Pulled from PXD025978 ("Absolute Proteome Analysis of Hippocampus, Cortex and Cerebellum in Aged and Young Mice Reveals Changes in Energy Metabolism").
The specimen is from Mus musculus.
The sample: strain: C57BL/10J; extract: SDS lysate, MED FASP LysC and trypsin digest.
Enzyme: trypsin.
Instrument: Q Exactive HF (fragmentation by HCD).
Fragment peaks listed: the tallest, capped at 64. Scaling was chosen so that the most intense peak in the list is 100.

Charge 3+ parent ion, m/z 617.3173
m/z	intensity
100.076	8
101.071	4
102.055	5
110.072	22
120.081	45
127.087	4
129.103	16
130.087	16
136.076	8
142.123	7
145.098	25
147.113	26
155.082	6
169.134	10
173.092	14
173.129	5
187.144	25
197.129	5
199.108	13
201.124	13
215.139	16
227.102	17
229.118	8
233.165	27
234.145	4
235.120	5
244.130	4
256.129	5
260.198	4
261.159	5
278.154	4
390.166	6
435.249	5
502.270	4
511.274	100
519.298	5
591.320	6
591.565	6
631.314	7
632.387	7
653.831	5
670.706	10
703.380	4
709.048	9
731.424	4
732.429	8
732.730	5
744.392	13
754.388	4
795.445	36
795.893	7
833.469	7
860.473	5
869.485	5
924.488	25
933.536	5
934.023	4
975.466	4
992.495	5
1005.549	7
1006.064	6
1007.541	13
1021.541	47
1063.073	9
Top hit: FICASNQNHVLTDFIK (tentative)
Annotated peaks: y1 +K = 147.113, y2 +I = 260.198, b2 +FI = 261.159, y1-H2O = 129.103, y1-NH3 = 130.087, a2 = 233.165, immonium Q = 101.071, immonium H = 110.072, immonium F = 120.081